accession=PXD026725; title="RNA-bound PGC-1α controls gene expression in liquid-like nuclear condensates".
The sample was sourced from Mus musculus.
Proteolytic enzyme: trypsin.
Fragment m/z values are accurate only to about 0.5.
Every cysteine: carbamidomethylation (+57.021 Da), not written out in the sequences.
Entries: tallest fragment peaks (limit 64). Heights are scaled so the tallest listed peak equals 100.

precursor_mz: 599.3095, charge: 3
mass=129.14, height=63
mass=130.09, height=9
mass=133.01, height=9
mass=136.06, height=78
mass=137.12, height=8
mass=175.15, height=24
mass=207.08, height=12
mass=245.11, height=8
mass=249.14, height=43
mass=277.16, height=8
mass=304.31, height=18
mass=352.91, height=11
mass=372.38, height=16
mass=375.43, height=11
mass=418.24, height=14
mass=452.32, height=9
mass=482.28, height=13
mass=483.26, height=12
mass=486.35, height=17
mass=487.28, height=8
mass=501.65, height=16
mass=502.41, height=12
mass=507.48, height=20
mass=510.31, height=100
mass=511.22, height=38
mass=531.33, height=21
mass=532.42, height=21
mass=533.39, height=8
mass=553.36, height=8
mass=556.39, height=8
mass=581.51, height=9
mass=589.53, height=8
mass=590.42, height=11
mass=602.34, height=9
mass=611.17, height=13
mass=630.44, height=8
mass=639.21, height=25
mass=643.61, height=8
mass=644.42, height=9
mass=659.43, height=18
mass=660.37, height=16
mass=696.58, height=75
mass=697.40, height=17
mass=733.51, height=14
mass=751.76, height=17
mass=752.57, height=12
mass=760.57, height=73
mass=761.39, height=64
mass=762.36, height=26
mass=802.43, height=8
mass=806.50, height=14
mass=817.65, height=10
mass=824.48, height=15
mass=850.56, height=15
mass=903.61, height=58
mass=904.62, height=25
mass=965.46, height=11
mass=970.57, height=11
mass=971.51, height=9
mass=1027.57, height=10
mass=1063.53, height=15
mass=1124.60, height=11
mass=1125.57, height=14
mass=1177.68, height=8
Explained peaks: {"175.15": "y1 +R", "418.24": "y3 +QD", "531.33": "y4 +I", "659.43": "y5 +K", "806.50": "y6 +F", "903.61": "y7 +P", "452.32": "y7^2", "1063.53": "y8 +C", "1177.68": "y9 +N", "589.53": "y9^2", "639.21": "y10^2 +V", "696.58": "y11^2 +D", "760.57": "y12^2 +K", "507.48": "y12^3", "277.16": "b2 +YL", "733.51": "b6", "602.34": "b5-NH3", "249.14": "a2", "136.06": "imm. Y", "904.62": "y7 isotope"}
Suggested sequence: YLKDVNCPFKIQDR
Confidence: firm, 99%
Other contenders: none
Modifications: only the fixed ones
Formula: C80H126N22O23S
Calculated monoisotopic mass: 1794.9087 Da
Precursor error: -1.1 ppm
Share of listed intensity explained: 43%
Cleavages seen: 11 of 13
From protein: RNA transcription, translation and transport factor protein (RTRAF, Q9CQE8)
Location: 63-76
Taxon: Mus musculus
Residues the ladder does not order: Y1-L2, Q12-D13